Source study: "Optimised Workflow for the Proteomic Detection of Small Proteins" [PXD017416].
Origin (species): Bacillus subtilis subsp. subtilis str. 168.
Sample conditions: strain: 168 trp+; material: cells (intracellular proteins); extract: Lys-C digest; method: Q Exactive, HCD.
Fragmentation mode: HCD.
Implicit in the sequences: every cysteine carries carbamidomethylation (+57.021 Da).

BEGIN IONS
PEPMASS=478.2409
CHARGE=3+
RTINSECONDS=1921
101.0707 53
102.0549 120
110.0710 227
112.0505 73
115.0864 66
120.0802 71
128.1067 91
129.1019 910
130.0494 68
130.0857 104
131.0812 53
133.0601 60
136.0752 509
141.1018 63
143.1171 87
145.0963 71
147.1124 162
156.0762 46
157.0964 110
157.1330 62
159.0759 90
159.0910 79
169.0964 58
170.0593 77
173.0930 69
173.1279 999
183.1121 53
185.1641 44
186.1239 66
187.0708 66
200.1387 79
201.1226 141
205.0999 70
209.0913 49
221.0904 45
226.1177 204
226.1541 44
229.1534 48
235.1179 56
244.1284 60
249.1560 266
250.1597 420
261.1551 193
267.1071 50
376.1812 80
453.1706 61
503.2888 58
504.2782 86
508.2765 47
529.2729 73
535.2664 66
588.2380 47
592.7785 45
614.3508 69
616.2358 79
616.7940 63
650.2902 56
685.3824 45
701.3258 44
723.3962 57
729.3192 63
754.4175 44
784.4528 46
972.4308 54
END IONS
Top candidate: SIYGEEHIKDNK 99%
Molecular formula: C62H97N17O22
Intensity explained: 53%
Cleavages seen: 7 of 11
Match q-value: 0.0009
Species: Bacillus subtilis
Precursor neutral mass: 1431.701 Da
Matched peaks:
a2: 173.1279
y1-H2O: 129.1019
Imm-Y: 136.0752
Imm-H: 110.0710
y2: 261.1551
y1: 147.1124
b2: 201.1226
Imm-E: 102.0549
y1-NH3: 130.0857
y4: 504.2782
y3: 376.1812
b9++: 529.2729
y9++: 535.2664
y10++: 616.7940
internal-GEEH: 453.1706
y2-NH3: 244.1284
b2-H2O: 183.1121
y2++: 131.0812
y6: 754.4175